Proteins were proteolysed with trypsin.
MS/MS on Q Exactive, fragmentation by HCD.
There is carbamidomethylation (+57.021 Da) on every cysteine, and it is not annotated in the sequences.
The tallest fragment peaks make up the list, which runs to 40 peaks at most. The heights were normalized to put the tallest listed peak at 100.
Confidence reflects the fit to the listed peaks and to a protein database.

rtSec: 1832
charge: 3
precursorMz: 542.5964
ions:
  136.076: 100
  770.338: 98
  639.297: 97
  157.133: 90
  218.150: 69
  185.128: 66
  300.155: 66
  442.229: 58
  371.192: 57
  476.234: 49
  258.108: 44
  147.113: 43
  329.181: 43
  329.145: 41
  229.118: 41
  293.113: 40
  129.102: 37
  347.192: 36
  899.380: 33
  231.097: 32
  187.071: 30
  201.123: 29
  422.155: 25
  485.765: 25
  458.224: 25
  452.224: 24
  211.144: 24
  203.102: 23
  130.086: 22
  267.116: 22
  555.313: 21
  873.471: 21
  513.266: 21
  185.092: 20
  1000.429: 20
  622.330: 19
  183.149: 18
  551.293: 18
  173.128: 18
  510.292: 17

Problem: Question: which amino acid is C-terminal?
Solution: Lysine, written K.

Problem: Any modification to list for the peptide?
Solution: No modifications to list.

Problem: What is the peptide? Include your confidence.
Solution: LAIDAAATEMYEEAK [99%]

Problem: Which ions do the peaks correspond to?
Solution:
ion	m/z
y1	147.113
y2	218.150
y3	347.192
y4	476.234
y5	639.297
y6	770.338
y7	899.380
y8	1000.429
b2	185.128
b6	555.313
y1-H2O	129.102
y1-NH3	130.086
y2-NH3	201.123
y3-H2O	329.181
y4-H2O	458.224
a2	157.133
internal DA	187.071
internal TE-CO	203.102
internal ID	229.118
internal TE	231.097
internal DAA	258.108
internal YE	293.113
internal AID	300.155
internal DAAA	329.145
internal AIDA	371.192
internal YEE	422.155
imm Y	136.076

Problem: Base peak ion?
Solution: m/z 136.076 is identified as imm Y, representing the immonium ion of tyrosine.

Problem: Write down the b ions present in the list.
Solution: b2 and b6.